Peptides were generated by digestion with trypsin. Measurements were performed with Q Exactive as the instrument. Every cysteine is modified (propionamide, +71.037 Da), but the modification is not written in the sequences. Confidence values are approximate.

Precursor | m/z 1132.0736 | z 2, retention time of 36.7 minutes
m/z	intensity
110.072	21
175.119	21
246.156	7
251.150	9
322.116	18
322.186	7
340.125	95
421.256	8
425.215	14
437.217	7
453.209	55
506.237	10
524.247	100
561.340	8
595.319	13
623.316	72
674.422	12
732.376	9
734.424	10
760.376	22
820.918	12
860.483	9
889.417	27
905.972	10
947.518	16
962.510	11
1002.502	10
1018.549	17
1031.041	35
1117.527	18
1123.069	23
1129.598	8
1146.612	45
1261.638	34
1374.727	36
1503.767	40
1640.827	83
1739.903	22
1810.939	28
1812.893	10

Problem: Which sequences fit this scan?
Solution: SDHIAVHEIDQASGELTTLAR
Estimated confidence: high, 99%

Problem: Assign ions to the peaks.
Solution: 175.119 = y1; 246.156 = y2; 561.340 = y5; 674.422 = y6; 860.483 = y8; 947.518 = y9; 1018.549 = y10; 1146.612 = y11; 1261.638 = y12; 1374.727 = y13; 1503.767 = y14; 1640.827 = y15; 820.918 = y15^2+; 1739.903 = y16; 1810.939 = y17; 905.972 = y17^2+; 962.510 = y18^2+; 1031.041 = y19^2+; 340.125 = b3; 453.209 = b4; 524.247 = b5; 623.316 = b6; 760.376 = b7; 889.417 = b8; 1002.502 = b9; 1117.527 = b10; 322.116 = b3-H2O; 506.237 = b5-H2O; 425.215 = a4; 595.319 = a6; 732.376 = a7; 1123.069 = parent-H2O^2+; 251.150 = HI internal; 322.186 = HIA internal; 421.256 = HIAV internal; 437.217 = DHIA internal; 110.072 = imm. H

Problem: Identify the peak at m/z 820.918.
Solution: m/z 820.918 is y15^2+: the last 15 residues (HEIDQASGELTTLAR), charge 2+.

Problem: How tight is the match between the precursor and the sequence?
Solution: Using the theoretical m/z of 1132.0693, one obtains an error of +3.8 ppm.

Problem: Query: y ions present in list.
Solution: y1, y2, y5, y6, y8, y9, y10, y11, y12, y13, y14, y15, y16, y17, y18 and y19.

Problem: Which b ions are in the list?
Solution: b3, b4, b5, b6, b7, b8, b9 and b10.